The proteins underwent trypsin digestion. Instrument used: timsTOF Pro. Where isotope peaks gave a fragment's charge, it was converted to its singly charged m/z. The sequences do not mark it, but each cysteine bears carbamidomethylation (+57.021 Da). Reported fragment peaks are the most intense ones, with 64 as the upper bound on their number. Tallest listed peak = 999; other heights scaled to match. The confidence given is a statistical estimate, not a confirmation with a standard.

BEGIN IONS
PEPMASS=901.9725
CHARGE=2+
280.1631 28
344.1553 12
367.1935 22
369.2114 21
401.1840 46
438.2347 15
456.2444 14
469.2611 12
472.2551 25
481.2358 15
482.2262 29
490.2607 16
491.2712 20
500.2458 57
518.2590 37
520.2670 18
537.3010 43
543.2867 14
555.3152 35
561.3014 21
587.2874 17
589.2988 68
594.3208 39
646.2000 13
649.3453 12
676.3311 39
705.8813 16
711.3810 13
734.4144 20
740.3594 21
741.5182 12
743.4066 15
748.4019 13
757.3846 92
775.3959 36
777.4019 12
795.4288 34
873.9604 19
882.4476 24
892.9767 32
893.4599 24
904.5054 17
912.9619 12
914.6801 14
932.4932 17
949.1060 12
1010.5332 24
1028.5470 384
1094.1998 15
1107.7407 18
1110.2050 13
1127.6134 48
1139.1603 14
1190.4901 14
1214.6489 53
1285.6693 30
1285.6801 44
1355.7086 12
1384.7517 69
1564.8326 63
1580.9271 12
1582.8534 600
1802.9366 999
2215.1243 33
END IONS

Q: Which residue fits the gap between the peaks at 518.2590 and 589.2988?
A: Delta = 71.0398; match: alanine (A) (residue mass 71.0371).

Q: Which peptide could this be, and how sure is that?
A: GYPTVASVPHSIINGYK, probability 99%

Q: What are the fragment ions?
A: 1802.9366 -> precursor; 1582.8534 -> y(15); 1028.5470 -> y(9); 757.3846 -> b(8)-H2O; 1384.7517 -> y(13); 589.2988 -> b(6); 1564.8326 -> y(15)-H2O; 500.2458 -> b(5)-H2O; 1214.6489 -> y(11); 1127.6134 -> y(10); 401.1840 -> b(4)-H2O; 1285.6801 -> y(12); 676.3311 -> b(7); 594.3208 -> y(5); 518.2590 -> b(5); 775.3959 -> b(8); 555.3152 -> y(10)-H2O 2+; 892.9767 -> precursor-H2O 2+; 1010.5332 -> y(9)-H2O; 893.4599 -> precursor-NH3 2+; 367.1935 -> y(3); 561.3014 -> a(6); 369.2114 -> PTVA internal; 490.2607 -> a(5); 481.2358 -> y(4); 743.4066 -> y(14) 2+; 456.2444 -> PTVAS internal; 777.4019 -> y(7)-NH3

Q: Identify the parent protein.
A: Large ribosomal subunit protein uL10 (Rplp0, P14869), residues 230 to 246.